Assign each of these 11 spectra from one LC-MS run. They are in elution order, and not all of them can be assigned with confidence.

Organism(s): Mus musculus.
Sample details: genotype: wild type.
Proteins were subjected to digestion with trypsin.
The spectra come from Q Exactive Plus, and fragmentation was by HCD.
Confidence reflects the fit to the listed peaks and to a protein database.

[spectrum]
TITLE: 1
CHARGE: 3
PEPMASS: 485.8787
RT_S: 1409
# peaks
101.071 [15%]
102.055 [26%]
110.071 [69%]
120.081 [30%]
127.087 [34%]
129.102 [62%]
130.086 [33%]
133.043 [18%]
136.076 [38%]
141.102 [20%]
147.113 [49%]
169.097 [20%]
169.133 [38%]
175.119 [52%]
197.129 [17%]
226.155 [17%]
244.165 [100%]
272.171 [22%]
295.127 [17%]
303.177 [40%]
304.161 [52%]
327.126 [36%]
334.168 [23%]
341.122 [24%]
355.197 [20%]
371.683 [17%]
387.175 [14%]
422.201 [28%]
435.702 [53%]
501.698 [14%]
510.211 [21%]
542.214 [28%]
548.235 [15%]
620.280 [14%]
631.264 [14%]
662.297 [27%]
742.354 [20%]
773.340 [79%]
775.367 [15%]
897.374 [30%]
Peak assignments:
  147.113 y1+
  244.165 y2+
  662.297 y6+
  341.122 b5++
  542.214 b9++
  129.102 y1-H2O+
  130.086 y1-NH3+
  226.155 y2-H2O+
  355.197 y3-H2O+
  102.055 immonium E
  110.071 immonium H
Putative IDs:
  [Carbamidomethyl]-M[Oxidation]HDSHLSSDEPK [15%]
  M[Oxidation]HDSH[Carbamidomethyl]LSSDEPK [10%]
  M[Oxidation]H[Carbamidomethyl]DSHLSSDEPK [10%]
The site of the modification is ambiguous.

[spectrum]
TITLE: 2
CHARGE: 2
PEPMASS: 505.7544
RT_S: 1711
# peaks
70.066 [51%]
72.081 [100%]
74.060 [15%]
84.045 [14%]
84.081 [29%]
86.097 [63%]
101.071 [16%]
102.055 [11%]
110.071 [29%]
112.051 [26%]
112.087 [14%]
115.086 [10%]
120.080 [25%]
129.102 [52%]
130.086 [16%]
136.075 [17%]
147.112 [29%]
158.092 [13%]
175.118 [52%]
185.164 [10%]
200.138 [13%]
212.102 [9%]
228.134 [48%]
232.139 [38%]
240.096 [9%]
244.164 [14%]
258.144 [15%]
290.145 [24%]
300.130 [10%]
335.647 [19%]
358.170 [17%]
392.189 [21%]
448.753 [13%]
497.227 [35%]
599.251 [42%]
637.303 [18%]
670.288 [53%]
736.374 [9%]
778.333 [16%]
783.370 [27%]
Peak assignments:
  175.118 y1+
  290.145 y2+
  599.251 y5+
  300.130 y5++
  670.288 y6+
  335.647 y6++
  783.370 y7+
  392.189 y7++
  228.134 b3+
  158.092 y1-NH3+
  101.071 a2+
  200.138 a3+
  72.081 immonium V
  86.097 immonium L/I
  110.071 immonium H
  112.087 immonium R-NH3
Putative IDs:
  AGVLAGHDN[Deamidated]R [99%]
PTMs: deamidation on N9

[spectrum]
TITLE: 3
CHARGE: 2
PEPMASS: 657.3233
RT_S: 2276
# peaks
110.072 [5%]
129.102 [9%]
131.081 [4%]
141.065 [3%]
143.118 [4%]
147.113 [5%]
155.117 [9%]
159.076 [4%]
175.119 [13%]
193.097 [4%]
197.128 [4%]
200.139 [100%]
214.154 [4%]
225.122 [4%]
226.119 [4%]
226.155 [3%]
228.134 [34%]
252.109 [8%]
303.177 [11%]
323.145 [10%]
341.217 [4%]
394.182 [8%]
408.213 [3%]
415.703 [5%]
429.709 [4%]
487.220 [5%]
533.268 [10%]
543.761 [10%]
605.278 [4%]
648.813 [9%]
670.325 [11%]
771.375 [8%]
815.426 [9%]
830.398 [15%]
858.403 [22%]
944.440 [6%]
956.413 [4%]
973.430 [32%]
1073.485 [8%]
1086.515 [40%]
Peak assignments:
  175.119 y1+
  303.177 y2+
  533.268 y4+
  670.325 y5+
  771.375 y6+
  858.403 y7+
  429.709 y7++
  973.430 y8+
  487.220 y8++
  1086.515 y9+
  543.761 y9++
  228.134 b2+
  341.217 b3+
  956.413 y8-NH3+
  200.139 a2+
  648.813 precursor-NH3++
  110.072 immonium H
Putative IDs:
  [Carbamidomethyl]-GIIDSTHTEQR [60%]

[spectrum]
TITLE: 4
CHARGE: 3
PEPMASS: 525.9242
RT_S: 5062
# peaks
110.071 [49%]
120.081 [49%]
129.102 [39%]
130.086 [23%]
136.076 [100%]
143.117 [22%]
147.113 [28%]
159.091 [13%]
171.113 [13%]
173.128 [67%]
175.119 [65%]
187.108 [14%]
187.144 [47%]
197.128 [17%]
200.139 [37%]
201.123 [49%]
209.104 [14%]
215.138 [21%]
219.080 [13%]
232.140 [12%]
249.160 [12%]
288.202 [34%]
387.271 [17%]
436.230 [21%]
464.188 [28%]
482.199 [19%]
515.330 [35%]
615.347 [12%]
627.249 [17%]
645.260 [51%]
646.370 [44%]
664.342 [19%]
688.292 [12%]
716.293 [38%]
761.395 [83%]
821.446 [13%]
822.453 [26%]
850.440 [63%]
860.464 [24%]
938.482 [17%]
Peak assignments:
  175.119 y1+
  288.202 y2+
  387.271 y3+
  515.330 y4+
  646.370 y5+
  761.395 y6+
  860.464 y7+
  209.104 b2+
  482.199 b5+
  645.260 b6+
  716.293 b7+
  464.188 b5-H2O+
  627.249 b6-H2O+
  143.117 AV-CO internal
  171.113 AV internal
  110.071 immonium H
  136.076 immonium Y
Putative IDs:
  HADGTYAVDMQVLR [99%]
PTMs: none | From protein: Synapsin-2 (Syn2, Q64332)

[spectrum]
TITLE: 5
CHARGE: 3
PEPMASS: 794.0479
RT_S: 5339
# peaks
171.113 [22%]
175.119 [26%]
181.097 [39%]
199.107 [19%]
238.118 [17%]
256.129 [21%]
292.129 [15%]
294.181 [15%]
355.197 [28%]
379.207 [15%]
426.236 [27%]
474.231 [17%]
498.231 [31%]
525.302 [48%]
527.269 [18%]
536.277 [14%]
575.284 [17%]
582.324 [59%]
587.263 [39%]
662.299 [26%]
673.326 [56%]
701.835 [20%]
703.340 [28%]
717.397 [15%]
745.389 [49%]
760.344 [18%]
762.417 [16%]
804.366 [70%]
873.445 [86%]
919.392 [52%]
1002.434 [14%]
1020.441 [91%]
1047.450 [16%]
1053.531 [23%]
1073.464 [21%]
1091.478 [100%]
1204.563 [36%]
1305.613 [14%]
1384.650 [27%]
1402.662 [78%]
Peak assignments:
  175.119 y1+
  1384.650 y10+
  575.284 b10++
Putative IDs:
  GYGYSRPPDRDFPRDFFER at M+3 [50%]

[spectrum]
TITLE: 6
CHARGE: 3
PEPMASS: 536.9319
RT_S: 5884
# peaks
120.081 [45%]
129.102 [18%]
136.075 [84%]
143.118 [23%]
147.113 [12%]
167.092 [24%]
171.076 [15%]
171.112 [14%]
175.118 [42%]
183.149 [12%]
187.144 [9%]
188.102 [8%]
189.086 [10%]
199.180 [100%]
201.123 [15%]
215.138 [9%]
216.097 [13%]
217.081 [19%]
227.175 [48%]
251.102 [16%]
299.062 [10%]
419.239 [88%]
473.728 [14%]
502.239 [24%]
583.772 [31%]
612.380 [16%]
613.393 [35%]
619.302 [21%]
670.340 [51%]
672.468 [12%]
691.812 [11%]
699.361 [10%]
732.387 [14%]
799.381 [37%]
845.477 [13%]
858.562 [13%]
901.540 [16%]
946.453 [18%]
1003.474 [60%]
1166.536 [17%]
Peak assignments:
  175.118 y1+
  419.239 y3+
  670.340 y5+
  799.381 y6+
  946.453 y7+
  473.728 y7++
  1003.474 y8+
  502.239 y8++
  1166.536 y9+
  583.772 y9++
  691.812 y11++
  227.175 b2+
  199.180 a2+
  187.144 LT-CO internal
  189.086 TD-CO internal
  215.138 LT internal
  217.081 TD internal
  120.081 immonium F
  136.075 immonium Y
Putative IDs:
  ILTDYGFEGH[Carbamidomethyl]PFR [75%]

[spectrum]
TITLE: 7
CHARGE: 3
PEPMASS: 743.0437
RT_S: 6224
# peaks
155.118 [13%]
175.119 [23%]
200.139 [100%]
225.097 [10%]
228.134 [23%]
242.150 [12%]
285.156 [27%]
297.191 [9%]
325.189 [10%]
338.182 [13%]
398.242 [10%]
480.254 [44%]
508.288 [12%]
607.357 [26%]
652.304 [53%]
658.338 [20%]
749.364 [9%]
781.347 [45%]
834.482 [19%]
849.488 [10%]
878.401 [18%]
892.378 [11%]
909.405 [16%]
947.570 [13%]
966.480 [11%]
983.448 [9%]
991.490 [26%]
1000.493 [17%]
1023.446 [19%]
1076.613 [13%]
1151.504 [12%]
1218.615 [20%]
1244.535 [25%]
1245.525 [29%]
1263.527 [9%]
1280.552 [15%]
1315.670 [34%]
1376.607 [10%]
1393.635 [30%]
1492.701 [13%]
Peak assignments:
  175.119 y1+
  338.182 y2+
  480.254 y4+
  652.304 y6+
  781.347 y7+
  909.405 y8+
  1023.446 y9+
  1151.504 y10+
  1280.552 y11+
  1393.635 y12+
  1492.701 y13+
  1000.493 y18++
  228.134 b2+
  285.156 b3+
  398.242 b4+
  834.482 b8+
  947.570 b9+
  1076.613 b10+
  892.378 y8-NH3+
  1263.527 y11-NH3+
  1376.607 y12-NH3+
  991.490 y18-H2O++
  200.139 a2+
  225.097 SH internal
Putative IDs:
  [Carbamidomethyl]-AVGLISHVLEQNQEGDAAYR [60%]

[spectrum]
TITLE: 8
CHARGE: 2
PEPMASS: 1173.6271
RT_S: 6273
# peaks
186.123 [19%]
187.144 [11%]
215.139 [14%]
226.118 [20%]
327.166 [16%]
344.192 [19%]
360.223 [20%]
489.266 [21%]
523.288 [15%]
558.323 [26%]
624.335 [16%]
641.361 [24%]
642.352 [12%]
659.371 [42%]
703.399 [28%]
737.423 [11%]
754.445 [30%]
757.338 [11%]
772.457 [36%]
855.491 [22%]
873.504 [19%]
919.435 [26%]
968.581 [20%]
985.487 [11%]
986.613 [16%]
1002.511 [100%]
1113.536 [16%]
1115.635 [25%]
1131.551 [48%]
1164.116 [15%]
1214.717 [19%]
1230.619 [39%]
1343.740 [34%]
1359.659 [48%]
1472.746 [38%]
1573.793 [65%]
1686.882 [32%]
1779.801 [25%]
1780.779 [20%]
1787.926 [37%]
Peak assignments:
  360.223 y3+
  489.266 y4+
  703.399 y6+
  1002.511 y9+
  1131.551 y10+
  1230.619 y11+
  1359.659 y12+
  1472.746 y13+
  1573.793 y14+
  1686.882 y15+
  1787.926 y16+
  215.139 b2+
  985.487 y9-NH3+
  1113.536 y10-H2O+
  187.144 a2+
Putative IDs:
  TLTGK[Carboxymethyl]TITLEVEPSDTIENVK [40%]

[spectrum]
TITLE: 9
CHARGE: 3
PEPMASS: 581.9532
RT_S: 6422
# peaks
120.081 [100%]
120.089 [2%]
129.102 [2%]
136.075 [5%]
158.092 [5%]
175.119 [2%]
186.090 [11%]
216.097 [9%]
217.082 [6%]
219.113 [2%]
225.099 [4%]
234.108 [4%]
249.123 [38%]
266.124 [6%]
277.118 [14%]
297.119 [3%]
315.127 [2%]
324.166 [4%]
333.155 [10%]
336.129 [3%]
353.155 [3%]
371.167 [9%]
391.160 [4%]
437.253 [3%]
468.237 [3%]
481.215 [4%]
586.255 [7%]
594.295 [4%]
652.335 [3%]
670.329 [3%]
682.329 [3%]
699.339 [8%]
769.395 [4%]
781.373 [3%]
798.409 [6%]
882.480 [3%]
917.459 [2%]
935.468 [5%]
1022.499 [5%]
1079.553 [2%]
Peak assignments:
  234.108 y2+
  371.167 y3+
  186.090 y3++
  586.255 y5+
  699.339 y6+
  798.409 y7+
  935.468 y8+
  468.237 y8++
  1022.499 y9+
  277.118 b2+
  391.160 b3+
  216.097 y2-H2O+
  217.082 y2-NH3+
  353.155 y3-H2O+
  481.215 y4-H2O+
  917.459 y8-H2O+
  249.123 a2+
  219.113 AF internal
  225.099 SH internal
  266.124 QH internal
  297.119 ENA-H2O internal
  315.127 ENA internal
  324.166 SHV internal
  333.155 NAF internal
  437.253 LSHV internal
  120.081 immonium F
Putative IDs:
  FENAFLSHVISQHQS [99%]
PTMs: none | From protein: ATP synthase F(1) complex subunit alpha, mitochondrial (Atp5f1a, Q03265)

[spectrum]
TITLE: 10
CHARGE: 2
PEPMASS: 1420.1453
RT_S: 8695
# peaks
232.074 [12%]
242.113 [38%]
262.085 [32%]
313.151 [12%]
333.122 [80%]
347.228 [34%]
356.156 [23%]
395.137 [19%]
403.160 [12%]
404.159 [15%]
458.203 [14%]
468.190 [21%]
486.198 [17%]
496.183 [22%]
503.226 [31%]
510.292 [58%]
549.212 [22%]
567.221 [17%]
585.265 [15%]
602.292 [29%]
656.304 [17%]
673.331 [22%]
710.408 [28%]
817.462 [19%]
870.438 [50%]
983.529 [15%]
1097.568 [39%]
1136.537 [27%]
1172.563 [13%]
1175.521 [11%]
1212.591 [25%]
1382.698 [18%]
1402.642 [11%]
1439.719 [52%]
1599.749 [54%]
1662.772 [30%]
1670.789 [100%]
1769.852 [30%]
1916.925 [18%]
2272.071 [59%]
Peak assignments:
  347.228 y3+
  510.292 y4+
  710.408 y6+
  870.438 y7+
  983.529 y8+
  1097.568 y9+
  1212.591 y10+
  1382.698 y12+
  1439.719 y13+
  1599.749 y14+
  1670.789 y15+
  1769.852 y16+
  1916.925 y17+
  2272.071 y21+
  1136.537 y21++
  262.085 b2+
  333.122 b3+
  496.183 b4+
  567.221 b5+
  549.212 b5-H2O+
  468.190 a4+
  232.074 C[Carbamidomethyl]A internal
  242.113 PSG internal
  313.151 APSG internal
  356.156 PSGN internal
  395.137 C[Carbamidomethyl]AY internal
  503.226 PSGNF internal
  602.292 PSGNFV internal
Putative IDs:
  TC[Carbamidomethyl]AYAPSGNFVAC[Carbamidomethyl]GGLDNIC[Carbamidomethyl]SIYSLK at M+1 [90%]
PTMs: carbamidomethylation on C2, carbamidomethylation on C13 and carbamidomethylation on C20

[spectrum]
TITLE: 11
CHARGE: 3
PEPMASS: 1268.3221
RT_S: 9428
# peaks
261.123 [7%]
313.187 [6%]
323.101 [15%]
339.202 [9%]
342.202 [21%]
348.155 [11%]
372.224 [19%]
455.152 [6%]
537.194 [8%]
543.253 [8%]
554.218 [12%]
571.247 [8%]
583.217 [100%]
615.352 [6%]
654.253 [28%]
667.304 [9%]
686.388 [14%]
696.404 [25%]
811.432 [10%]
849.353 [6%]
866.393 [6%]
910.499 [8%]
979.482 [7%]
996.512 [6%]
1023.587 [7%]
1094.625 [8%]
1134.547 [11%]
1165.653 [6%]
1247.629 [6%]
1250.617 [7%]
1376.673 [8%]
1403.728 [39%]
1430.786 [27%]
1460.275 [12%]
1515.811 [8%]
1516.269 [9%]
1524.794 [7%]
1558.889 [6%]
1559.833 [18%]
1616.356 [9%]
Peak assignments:
  1430.786 y13+
  1558.889 y14+
  1403.728 y26++
  1460.275 y27++
  1559.833 y29++
  1616.356 y30++
  571.247 b6+
  996.512 b10+
  1515.811 y28-NH3++
  455.152 b5-NH3+
  554.218 b6-NH3+
  667.304 b7-NH3+
  866.393 b9-NH3+
  979.482 b10-NH3+
  1376.673 b14-H2O+
  543.253 a6+
  313.187 IAQ internal
  339.202 QLP internal
Putative IDs:
  NNEGGVIAQLPSDVTSFN[Deamidated]QTGLKPGEEYIVNVVALK at M+1 [50%]
  NNEGGVIAQLPSDVTSFNQ[Deamidated]TGLKPGEEYIVNVVALK at M+1 [10%]